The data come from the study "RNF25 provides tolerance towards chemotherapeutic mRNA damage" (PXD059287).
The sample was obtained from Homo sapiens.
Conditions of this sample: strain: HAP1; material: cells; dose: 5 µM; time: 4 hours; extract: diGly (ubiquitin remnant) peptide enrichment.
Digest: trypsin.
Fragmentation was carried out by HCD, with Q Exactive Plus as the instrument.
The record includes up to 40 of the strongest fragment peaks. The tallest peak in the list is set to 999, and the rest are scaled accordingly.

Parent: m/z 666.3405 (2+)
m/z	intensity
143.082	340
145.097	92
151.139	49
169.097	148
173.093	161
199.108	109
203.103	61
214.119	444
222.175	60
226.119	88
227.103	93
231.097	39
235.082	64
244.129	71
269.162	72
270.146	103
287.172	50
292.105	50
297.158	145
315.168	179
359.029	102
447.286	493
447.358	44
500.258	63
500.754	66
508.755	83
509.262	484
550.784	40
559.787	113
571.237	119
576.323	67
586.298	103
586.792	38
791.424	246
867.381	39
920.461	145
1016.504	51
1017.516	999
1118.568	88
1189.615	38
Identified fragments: 151.139 is y1, 222.175 is y2, 447.286 is y4, 576.323 is y5, 791.424 is y7, 920.461 is y8, 1017.516 is y9, 509.262 is y9++, 1118.568 is y10, 559.787 is y10++, 1189.615 is y11, 143.082 is b2, 214.119 is b3, 315.168 is b4, 500.258 is y9-H2O++, 500.754 is y9-NH3++, 550.784 is y10-H2O++, 586.298 is y11-H2O++, 586.792 is y11-NH3++, 297.158 is b4-H2O, 867.381 is b9-H2O, 287.172 is a4, 145.097 is int. AT-CO, 173.093 is int. AT, 199.108 is int. TP, 226.119 is int. PQ, 227.103 is int. PE, 244.129 is int. AAT, 270.146 is int. ATP, 571.237 is int. PESQE
Call: AAATPESQEPQAK[Label:2H(4)]
Estimated probability: 99%
Runners-up: none
Chemical formula: C55H86[2H]4N16O22 | Calculated mass: 1330.6667 Da | Organism: Homo sapiens | Observed mass: 1330.666 Da